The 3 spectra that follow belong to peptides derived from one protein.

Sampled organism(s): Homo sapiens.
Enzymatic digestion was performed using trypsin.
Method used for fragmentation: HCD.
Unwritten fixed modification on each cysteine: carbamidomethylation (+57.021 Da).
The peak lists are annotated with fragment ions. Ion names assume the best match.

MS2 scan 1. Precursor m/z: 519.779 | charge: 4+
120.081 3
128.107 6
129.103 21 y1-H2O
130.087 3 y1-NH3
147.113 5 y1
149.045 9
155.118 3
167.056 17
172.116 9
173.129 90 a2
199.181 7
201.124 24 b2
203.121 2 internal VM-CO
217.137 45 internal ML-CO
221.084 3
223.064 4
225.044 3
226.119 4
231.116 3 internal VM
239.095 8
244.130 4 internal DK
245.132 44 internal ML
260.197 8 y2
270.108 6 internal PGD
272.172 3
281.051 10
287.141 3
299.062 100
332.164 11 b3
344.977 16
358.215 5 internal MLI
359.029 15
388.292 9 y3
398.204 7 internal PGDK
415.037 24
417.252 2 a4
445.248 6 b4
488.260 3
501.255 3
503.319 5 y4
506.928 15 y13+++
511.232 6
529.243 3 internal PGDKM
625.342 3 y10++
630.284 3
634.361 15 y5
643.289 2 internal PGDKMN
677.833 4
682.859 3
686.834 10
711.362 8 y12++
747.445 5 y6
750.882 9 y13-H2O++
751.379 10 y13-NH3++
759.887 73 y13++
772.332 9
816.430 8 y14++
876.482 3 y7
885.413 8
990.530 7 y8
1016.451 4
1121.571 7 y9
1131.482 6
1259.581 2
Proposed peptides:
* TVMLIPGDKMNEIMDKLK [secure, 99%]

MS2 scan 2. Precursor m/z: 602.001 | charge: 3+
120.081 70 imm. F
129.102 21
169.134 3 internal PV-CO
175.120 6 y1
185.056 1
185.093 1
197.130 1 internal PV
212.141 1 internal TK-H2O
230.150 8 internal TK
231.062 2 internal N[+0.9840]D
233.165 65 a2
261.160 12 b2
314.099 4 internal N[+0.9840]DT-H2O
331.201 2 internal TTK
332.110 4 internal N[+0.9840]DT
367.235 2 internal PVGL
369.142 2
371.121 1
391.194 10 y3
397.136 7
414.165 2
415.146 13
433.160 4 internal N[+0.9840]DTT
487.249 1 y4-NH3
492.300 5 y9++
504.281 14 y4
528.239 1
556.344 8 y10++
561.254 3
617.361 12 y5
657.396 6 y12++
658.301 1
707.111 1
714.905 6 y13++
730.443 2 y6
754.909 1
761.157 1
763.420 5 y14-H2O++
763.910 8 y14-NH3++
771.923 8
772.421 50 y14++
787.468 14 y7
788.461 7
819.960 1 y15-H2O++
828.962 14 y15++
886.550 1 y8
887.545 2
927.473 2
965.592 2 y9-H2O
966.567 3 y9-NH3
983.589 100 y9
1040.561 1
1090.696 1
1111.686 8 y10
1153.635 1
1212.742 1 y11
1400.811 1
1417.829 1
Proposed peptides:
* FLN[+0.9840]DTTKPVGLLLSER [secure, 99%]

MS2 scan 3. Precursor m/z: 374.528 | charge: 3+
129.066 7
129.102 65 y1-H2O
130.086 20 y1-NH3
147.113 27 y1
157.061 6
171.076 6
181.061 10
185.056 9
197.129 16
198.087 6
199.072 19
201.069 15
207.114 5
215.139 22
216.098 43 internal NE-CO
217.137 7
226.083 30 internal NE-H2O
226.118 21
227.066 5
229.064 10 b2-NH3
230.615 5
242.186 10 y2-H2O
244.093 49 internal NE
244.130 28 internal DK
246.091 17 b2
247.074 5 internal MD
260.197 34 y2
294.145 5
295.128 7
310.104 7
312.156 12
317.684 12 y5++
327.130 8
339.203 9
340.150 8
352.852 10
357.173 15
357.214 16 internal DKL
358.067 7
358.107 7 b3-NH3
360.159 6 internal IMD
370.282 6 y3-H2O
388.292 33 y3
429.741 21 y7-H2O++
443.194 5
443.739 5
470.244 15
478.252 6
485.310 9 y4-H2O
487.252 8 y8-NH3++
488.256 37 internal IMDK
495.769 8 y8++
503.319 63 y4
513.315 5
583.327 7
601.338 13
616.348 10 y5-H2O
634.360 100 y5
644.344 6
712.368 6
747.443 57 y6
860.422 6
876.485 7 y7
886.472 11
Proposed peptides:
* MNEIMDKLK [secure, 99%]

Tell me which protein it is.
BRCA2 and CDKN1A-interacting protein (BCCIP, Q9P287).

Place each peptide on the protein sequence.
FLNDTTKPVGLLLSER (168-183), TVMLIPGDKMNEIMDKLK (292-309), MNEIMDKLK (301-309).

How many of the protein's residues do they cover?
Of the 314 residues in the protein, the peptides cover 34, or 11%.